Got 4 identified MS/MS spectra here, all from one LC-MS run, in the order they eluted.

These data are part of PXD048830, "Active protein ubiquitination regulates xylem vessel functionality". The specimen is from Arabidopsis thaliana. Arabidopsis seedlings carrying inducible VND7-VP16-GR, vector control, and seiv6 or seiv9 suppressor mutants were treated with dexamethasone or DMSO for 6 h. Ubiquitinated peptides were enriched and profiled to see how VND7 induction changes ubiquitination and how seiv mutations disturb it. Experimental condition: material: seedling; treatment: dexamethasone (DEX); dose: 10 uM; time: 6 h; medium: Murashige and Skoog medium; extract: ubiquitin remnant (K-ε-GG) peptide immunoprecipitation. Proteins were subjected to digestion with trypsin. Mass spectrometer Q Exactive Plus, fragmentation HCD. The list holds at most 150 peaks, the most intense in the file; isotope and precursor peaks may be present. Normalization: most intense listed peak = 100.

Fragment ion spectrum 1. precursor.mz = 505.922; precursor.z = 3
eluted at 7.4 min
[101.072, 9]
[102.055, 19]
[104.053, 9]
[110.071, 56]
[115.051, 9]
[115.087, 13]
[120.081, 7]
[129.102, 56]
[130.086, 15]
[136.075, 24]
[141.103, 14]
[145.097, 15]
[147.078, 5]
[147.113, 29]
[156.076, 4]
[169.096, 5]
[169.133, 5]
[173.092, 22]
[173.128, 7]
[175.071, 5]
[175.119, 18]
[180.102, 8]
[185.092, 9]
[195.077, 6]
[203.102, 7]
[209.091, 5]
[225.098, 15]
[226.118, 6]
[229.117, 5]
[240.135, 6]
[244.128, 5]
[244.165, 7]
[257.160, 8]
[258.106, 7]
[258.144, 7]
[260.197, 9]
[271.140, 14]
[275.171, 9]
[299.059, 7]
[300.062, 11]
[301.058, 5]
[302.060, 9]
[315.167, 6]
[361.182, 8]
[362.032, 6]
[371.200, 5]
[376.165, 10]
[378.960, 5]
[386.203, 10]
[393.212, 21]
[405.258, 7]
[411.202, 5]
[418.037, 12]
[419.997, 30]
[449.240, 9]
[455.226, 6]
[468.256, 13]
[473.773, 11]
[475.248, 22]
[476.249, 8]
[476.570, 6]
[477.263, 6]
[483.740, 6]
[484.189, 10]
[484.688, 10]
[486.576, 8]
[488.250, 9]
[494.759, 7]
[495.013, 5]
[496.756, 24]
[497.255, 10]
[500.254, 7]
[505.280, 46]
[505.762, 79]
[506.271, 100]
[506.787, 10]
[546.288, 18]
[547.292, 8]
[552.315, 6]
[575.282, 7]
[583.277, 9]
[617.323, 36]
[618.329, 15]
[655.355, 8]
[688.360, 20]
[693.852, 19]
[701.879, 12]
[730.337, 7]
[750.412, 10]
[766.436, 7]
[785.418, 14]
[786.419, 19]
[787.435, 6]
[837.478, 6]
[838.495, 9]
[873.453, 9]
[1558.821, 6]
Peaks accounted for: imm Q = 101.07, a1 = 102.06, y1-H2O = 129.10, y1-NH3 = 130.09, y1 = 147.11, a2 = 203.10, PAA internal = 240.14, y2-H2O = 257.16, y2-NH3 = 258.14, y2 = 275.17, y3-H2O = 386.20, y8 2+ = 393.21, b3-H2O = 455.23, y4 = 475.25, y4 isotope = 476.25, y5 = 546.29, y5 isotope = 547.29, b4-H2O = 583.28, y6 = 617.32, y6 isotope = 618.33, y7 = 688.36, b5 = 730.34, y8 = 785.42, y8 isotope = 786.42
Proposed sequence: ETK(+114.04)QEPAAAAEQK isolated at M+1, 99%

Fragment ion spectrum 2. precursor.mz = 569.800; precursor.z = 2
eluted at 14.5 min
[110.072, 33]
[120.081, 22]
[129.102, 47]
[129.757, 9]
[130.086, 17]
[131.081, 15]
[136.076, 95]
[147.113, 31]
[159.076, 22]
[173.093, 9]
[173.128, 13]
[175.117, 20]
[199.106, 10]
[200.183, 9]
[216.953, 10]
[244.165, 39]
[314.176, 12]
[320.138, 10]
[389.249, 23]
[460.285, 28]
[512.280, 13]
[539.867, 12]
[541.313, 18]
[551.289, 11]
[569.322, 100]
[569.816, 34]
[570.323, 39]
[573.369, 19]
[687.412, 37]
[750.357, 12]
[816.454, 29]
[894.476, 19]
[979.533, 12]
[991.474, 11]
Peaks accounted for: y1-H2O = 129.10, y1-NH3 = 130.09, a2 = 131.08, imm Y = 136.08, y1 = 147.11, b2 = 159.08, y2 = 389.25, y3 = 460.29, y4 = 573.37, y5 = 687.41, y6 = 816.45, b8 = 991.47
Proposed sequence: ASYENIAK(+114.04)K isolated at M+1, 99%

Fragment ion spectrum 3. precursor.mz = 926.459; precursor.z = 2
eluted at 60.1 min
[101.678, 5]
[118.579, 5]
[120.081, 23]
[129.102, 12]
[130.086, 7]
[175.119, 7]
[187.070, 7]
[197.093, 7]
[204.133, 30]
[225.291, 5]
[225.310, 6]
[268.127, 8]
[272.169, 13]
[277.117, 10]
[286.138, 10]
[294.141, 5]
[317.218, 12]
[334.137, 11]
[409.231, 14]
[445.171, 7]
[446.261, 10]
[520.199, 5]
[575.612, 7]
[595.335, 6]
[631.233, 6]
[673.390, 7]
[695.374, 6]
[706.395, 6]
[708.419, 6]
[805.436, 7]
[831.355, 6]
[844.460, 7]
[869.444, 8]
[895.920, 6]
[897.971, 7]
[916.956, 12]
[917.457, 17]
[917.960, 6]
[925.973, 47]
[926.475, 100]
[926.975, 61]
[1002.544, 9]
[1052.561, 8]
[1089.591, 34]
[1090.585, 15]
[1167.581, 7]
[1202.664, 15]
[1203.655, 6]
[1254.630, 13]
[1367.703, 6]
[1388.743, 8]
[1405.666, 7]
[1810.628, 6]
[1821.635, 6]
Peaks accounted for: imm F = 120.08, y1-H2O = 129.10, y1-NH3 = 130.09, b2 = 187.07, y2 = 204.13, FE internal = 277.12, y3 = 317.22, b3 = 334.14, b4-H2O = 445.17, y4 = 446.26, b5 = 520.20, b6-H2O = 631.23, y6 = 673.39, b8-H2O = 831.36, precursor-H2O 2+ = 916.96, precursor-NH3 2+ = 917.46, precursor-NH3 2+ isotope = 917.96, y8 = 1002.54, y9 = 1089.59, y9 isotope = 1090.59, y10 = 1202.66, y12 = 1388.74, b12 = 1405.67
Proposed sequence: EGFEGEISSK(+114.04)NIEIGK isolated at M+1, 99%

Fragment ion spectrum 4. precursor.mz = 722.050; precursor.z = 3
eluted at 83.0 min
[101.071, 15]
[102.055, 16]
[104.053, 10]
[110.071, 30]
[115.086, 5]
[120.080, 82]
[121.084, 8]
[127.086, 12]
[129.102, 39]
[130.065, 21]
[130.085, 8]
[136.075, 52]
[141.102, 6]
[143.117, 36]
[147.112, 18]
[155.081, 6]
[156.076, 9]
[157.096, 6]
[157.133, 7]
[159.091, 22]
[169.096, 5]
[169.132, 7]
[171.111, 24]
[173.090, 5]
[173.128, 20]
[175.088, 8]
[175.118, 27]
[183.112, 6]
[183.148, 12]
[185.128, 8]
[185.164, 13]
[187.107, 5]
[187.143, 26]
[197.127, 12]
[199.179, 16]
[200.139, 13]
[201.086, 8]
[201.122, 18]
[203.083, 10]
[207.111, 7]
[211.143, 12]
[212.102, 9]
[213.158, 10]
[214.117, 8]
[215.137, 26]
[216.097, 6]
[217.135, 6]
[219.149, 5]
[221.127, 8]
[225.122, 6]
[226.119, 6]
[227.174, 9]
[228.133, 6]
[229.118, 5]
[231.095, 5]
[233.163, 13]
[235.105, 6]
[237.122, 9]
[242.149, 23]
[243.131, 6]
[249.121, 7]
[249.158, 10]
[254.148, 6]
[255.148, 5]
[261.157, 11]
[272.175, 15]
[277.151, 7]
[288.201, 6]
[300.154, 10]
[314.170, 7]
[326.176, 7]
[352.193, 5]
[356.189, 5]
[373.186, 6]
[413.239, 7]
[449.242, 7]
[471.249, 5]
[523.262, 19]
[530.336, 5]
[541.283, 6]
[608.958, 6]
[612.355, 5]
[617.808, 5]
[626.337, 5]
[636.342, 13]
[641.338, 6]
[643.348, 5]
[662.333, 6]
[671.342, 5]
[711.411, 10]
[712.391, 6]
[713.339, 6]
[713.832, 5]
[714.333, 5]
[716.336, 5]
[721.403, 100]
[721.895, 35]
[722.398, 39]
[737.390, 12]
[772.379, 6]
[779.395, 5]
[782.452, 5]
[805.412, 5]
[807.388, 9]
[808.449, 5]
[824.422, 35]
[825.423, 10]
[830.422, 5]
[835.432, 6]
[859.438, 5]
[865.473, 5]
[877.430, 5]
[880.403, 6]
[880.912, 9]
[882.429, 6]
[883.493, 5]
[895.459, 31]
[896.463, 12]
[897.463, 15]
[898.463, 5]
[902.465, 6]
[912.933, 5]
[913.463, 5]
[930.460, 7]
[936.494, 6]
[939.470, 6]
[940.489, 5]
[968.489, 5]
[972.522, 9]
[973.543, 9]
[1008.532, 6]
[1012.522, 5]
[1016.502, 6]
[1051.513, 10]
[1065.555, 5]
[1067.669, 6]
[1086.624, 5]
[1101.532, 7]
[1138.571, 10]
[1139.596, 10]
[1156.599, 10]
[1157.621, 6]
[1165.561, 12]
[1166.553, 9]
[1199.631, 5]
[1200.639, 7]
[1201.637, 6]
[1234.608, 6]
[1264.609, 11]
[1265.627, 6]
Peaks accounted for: imm E = 102.06, imm M = 104.05, a2 = 143.12, b2 = 171.11, y1 = 175.12, b3 = 242.15, y2 = 288.20, b4 = 373.19, y3 = 530.34, y14-NH3 2+ = 830.42, y6 = 835.43, y15 2+ = 895.46, y7 = 936.49, y8 = 1051.51, y9 = 1165.56, y10 = 1264.61
Proposed sequence: GIAMLEALVVNDTSAM(+15.99)K(+114.04)LR isolated at M+2, 90%
Probably co-isolated: LTHLFVATESGLASTLFNSR (3+, m/z 722.05): b2 = 215.14, b3 = 352.19, y4 = 523.26, y5 = 636.34, b6 = 711.41, y6 = 737.39, b7 = 782.45, y7 = 824.42, b8 = 883.49, y10 = 1065.56, b11 = 1156.60